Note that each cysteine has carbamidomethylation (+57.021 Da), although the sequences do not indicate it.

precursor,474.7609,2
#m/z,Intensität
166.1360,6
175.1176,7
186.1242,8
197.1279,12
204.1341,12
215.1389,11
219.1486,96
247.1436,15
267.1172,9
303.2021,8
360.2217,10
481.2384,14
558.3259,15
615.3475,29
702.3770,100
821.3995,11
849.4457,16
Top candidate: VFSGPTGVGK
Confidence in the match: 99%
Lower-ranked matches: n/a
PTMs: none | Monoisotopic mass: 947.5076 Da | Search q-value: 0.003 | Neutral mass: 947.507 Da | Termini: one end was not made by the enzyme | Order not fixed by the main ion series: P5-T6, G9-K10
What each peak is:
y2-H2O 186.1242
y2 204.1341
a2 219.1486
b2 247.1436
y3 303.2021
y4 360.2217
y6 558.3259
y7 615.3475
y8 702.3770
y9 849.4457

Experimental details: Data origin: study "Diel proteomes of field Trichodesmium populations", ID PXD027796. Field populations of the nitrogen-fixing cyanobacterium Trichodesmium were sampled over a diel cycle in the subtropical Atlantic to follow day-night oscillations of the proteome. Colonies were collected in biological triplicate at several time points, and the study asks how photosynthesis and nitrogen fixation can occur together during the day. Recorded for this sample: organism: Trichodesmium; material: colonies of mixed morphology; setting: open ocean surface, subtropical Atlantic; extract: SDS protein extract, tryptic digest. The proteins had been digested by trypsin. The mass spectrometer was Q Exactive HF.